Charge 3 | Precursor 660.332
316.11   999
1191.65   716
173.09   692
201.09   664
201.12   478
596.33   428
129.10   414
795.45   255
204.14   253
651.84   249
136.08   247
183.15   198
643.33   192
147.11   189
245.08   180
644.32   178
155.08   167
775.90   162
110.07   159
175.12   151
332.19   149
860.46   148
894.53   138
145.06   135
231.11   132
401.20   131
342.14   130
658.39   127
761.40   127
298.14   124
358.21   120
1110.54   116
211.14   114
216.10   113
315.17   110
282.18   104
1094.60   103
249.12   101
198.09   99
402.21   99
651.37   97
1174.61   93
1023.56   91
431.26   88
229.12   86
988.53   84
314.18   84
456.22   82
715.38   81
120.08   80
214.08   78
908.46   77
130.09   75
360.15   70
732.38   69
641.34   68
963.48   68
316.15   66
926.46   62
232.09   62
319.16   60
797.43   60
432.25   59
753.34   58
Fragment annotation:
y11: 1191.65
a2: 173.09
b2: 201.09
internal EV-28: 201.12
y11(2+): 596.33
y1-18: 129.10
y7: 795.45
y2: 204.14
y12-17(2+): 651.84
y1: 147.11
y15(2+): 775.90
imm. H: 110.07
y3: 332.19
y8: 894.53
internal SG: 145.06
y6: 658.39
internal PAE: 298.14
internal SQ: 216.10
y3-17: 315.17
y10: 1094.60
internal SQ-18: 198.09
y9: 1023.56
y4: 431.26
internal EV: 229.12
y3-18: 314.18
y1-17: 130.09
internal SGSQ: 360.15
y14(2+): 732.38
internal EVS: 316.15
ID: AEEVSGSQPAEVHNLVQGK
Posterior probability: 0.99
Chemical formula: C83H135N25O31; Intensity explained: 57%; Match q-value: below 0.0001; Observed mass: 1977.974 Da; Order not fixed by the main ion series: A1-E2, E3-V4, G6-Q8, N14-L15

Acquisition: Enzyme used for proteolysis: trypsin. Spectra were acquired by HCD fragmentation.